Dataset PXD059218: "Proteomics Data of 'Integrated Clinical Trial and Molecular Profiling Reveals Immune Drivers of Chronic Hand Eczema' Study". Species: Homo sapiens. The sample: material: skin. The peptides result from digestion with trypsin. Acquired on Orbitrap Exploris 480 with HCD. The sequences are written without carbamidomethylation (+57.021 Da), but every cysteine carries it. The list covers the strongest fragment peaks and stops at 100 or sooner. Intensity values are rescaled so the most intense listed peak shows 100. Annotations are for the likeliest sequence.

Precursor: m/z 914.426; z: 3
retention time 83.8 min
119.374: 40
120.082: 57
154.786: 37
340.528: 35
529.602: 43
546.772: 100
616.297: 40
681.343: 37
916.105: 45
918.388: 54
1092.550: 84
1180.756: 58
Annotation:
1092.55,y10
546.77,y10++
918.39,b8
120.08,imm(F)
Top candidate: QNQDAFDVIITDSSDPM[Oxidation]GPAESLFK, probability 0.60